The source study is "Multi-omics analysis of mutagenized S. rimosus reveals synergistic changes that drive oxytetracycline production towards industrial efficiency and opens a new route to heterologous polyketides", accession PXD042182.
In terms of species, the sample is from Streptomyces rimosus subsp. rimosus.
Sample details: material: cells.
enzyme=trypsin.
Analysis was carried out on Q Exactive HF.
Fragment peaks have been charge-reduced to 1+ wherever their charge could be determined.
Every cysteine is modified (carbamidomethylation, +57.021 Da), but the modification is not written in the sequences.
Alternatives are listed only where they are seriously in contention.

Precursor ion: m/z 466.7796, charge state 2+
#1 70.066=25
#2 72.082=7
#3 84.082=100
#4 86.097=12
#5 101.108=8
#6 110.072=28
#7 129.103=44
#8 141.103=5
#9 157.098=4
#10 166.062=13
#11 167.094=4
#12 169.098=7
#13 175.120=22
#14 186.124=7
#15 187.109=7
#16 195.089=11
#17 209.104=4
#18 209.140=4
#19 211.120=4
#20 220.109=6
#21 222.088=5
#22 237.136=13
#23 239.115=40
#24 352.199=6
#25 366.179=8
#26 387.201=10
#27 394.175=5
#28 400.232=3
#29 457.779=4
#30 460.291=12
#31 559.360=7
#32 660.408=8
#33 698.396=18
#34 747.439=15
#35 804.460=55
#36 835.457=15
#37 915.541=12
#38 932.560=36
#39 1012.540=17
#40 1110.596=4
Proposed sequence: KGSTVTIAR
Confidence: 0.99
Modifications: none
Molecular formula: C39H73N13O13
Bonds covered: 6 of 8
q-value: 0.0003
Protein match: D-glycero-alpha-D-manno-heptose 1-phosphate guanylyltransferase (hddC2, A0ABY3ZGF4)
Neutral mass: 931.545 Da
Explained peaks: 175.12 = y1 | 460.29 = y4 | 559.36 = y5 | 660.41 = y6 | 747.44 = y7 | 804.46 = y8 | 186.12 = b2 | 169.10 = b2-NH3 | 101.11 = a1 | 457.78 = precursor-H2O++ | 932.56 = precursor | 72.08 = imm(V) | 84.08 = imm(K-NH3) | 86.10 = imm(L/I)